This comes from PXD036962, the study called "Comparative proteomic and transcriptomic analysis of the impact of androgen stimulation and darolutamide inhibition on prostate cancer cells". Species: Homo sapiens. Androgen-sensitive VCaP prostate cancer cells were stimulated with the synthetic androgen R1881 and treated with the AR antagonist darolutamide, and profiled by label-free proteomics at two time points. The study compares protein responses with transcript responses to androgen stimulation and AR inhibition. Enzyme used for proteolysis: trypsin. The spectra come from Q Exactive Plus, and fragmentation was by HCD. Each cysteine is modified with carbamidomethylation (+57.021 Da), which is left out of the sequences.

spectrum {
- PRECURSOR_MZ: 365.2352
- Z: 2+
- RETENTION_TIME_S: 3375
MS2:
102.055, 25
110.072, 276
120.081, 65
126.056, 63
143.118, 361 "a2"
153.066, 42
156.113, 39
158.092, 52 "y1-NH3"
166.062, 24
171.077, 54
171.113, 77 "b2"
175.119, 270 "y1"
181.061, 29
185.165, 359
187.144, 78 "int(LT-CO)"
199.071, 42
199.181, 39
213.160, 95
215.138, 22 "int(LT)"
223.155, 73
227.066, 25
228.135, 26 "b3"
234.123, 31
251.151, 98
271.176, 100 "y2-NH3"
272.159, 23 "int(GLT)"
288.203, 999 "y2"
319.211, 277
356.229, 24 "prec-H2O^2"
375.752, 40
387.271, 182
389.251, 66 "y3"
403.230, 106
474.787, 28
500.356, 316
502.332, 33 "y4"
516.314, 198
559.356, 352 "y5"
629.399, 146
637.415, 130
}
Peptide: GLGLTLR 95%
PTMs: none
Precursor error: +1.9 ppm
Share of listed intensity explained: 47%
Cleavages seen: 5 of 6
Source protein: Cap-specific mRNA (nucleoside-2'-O-)-methyltransferase 1 (CMTR1, Q8N1G2)
Location: 127-133
Precursor neutral mass: 728.456 Da